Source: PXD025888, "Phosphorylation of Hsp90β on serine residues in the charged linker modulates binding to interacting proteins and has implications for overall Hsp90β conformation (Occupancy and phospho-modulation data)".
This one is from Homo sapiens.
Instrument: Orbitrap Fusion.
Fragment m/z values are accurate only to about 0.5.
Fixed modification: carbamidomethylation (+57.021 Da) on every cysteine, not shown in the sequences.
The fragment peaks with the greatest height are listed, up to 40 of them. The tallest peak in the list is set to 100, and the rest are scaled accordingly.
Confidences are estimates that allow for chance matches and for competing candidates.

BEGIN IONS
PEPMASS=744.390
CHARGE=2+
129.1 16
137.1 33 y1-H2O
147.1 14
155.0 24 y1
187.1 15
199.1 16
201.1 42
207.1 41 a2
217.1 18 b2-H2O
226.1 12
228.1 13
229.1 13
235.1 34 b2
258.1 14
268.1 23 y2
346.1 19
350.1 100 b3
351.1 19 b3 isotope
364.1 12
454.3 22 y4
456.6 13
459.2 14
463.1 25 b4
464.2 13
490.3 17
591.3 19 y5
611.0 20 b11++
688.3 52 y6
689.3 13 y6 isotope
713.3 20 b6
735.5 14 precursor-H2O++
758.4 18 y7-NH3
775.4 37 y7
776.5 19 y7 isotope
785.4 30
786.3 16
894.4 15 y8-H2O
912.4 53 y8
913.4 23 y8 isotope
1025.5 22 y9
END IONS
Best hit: SFDLIHSPHGELK[Label:13C(6)15N(2)] (confidence 99%)
Theoretical neutral mass: 1486.7660 Da
Explained intensity: 70%
Species: Homo sapiens
Measured neutral mass: 1486.765 Da
Stretches of unproven order: S1-F2, G10-E11